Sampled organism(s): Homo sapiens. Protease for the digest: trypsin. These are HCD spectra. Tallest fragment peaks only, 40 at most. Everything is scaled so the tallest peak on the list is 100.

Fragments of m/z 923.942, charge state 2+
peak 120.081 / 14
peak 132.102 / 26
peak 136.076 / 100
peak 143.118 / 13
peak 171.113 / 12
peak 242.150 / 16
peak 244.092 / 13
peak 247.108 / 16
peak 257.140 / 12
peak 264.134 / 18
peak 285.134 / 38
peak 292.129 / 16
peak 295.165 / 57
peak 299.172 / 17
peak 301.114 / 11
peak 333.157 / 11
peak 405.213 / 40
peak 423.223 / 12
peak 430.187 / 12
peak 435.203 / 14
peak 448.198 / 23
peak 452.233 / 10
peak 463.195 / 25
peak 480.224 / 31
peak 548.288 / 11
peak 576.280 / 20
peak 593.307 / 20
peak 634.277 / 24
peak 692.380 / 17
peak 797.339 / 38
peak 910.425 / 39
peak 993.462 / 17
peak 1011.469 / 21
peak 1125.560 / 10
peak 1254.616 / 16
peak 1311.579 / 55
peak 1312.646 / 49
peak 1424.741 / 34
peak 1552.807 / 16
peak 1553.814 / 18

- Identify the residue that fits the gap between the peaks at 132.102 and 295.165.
  Peak-to-peak difference 163.063; matches tyrosine (Y), residue mass 163.063.

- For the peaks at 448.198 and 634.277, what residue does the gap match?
  The distance between the peaks is 186.079, which fits the residue mass of tryptophan (W), 186.079.

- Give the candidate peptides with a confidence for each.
  HFYWYLTNEGIQYL - very strong

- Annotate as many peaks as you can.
  - 120.081: F immonium
- 132.102: y1
- 136.076: Y immonium
- 143.118: internal GI-CO
- 171.113: internal GI
- 242.150: internal IQ
- 244.092: internal NE
- 257.140: a2
- 264.134: internal QY-CO
- 285.134: b2
- 292.129: internal QY
- 295.165: y2
- 299.172: internal GIQ
- 301.114: internal NEG
- 405.213: y3-H2O
- 423.223: y3
- 430.187: b3-H2O
- 448.198: b3
- 634.277: b4
- 797.339: b5
- 910.425: b6
- 993.462: b7-H2O
- 1011.469: b7
- 1311.579: b10

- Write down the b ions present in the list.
  b2, b3, b4, b5, b6, b7 and b10.